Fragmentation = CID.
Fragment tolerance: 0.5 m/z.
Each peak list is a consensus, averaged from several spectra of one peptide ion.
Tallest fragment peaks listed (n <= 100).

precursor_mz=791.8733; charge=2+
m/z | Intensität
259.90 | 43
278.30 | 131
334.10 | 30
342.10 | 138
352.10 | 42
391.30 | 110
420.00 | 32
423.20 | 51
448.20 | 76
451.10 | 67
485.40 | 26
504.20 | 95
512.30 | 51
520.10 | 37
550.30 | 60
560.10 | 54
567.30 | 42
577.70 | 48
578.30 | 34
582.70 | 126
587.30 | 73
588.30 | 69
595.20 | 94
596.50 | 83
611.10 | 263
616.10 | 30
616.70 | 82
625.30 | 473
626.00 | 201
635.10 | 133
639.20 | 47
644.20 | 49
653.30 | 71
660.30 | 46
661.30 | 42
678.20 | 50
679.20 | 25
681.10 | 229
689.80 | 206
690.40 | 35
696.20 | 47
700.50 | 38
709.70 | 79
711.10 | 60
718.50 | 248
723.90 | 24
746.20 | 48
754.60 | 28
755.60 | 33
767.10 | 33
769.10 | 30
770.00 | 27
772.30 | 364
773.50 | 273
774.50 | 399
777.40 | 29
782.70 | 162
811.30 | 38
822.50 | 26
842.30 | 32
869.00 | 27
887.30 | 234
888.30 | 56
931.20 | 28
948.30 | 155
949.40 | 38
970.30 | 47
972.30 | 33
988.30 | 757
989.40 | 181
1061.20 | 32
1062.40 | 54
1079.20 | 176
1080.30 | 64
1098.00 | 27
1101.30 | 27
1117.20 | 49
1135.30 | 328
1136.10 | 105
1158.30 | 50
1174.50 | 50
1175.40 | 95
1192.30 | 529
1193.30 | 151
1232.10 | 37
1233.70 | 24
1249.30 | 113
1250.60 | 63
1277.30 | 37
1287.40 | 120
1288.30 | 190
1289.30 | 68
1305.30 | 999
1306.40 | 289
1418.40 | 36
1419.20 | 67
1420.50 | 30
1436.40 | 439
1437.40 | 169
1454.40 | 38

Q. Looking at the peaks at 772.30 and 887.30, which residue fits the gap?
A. Observed 115.00, residue mass 115.03, matched to aspartate (D).

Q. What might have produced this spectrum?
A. FGENFTDHMLIMK
Confidence: very strong, 99%

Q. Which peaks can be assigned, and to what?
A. 259.90 = y2-H2O, 334.10 = b3, 391.30 = y3, 420.00 = a4, 504.20 = y4, 595.20 = b5, 596.50 = b10++, 625.30 = y10++, 635.10 = y5, 678.20 = b6-H2O, 689.80 = y11++, 696.20 = b6, 718.50 = y12++ or b12++, 772.30 = y6, 782.70 = precursor-H2O++, 811.30 = b7, 887.30 = y7, 888.30 = y7 iso1, 931.20 = b8-NH3, 948.30 = b8, 949.40 = b8 iso1, 970.30 = y8-H2O, 988.30 = y8, 989.40 = y8 iso1, 1061.20 = b9-H2O, 1079.20 = b9, 1080.30 = b9 iso1, 1135.30 = y9, 1175.40 = b10-NH3, 1192.30 = b10, 1193.30 = b10 iso1, 1249.30 = y10, 1287.40 = b11-H2O, 1288.30 = b11-NH3, 1289.30 = b11-NH3 iso1, 1305.30 = b11, 1306.40 = b11 iso1, 1436.40 = b12, 1437.40 = b12 iso1

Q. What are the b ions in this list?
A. b3, b5, b6, b7, b8, b9, b10, b11 and b12.